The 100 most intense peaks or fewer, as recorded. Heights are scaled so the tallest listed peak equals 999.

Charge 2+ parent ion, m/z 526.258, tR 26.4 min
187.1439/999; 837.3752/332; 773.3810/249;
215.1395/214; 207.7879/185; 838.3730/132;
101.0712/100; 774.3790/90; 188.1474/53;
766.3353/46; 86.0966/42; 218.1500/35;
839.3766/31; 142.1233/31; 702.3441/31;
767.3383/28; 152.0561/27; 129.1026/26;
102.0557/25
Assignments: 218.1500 [y2], 766.3353 [y7], 837.3752 [y8], 215.1395 [b2], 129.1026 [y1-H2O], 702.3441 [y7-CH4SO], 773.3810 [y8-CH4SO], 187.1439 [a2], 86.0966 [Imm-L/I], 101.0712 [Imm-Q], 188.1474 [a2 isotope], 767.3383 [y7 isotope], 774.3790 [y8-CH4SO isotope], 838.3730 [y8 isotope], 839.3766 [y8 2nd isotope]
Potential peptides:
1. TIASQM[+15.9949]ADAK (very likely, 90%)
Formula: C42H74N12O17S
Calculated monoisotopic mass: 1050.5016 Da
Backbone bonds with an ion: 3 of 9
Protein's organism: Amycolatopsis mediterranei
Measured neutral mass: 1050.501 Da
Residues whose order the peaks leave open: T1-I2, S4-D8, A9-K10

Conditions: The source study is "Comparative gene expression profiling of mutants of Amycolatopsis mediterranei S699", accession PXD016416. Taxon: Amycolatopsis mediterranei S699. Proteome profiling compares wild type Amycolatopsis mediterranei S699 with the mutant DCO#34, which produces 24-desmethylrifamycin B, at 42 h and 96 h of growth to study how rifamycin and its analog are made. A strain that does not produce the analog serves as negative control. Cells lysed in SDS/DTT buffer with heat-freeze cycles and bead beating, acetone/TCA precipitation, trypsin digestion (in-solution or in-gel), nanoLC C18 reversed-phase with data-dependent MS/MS on an Orbitrap. Conditions of this sample: material: cells. The digesting enzyme was trypsin. The instrument was Q Exactive.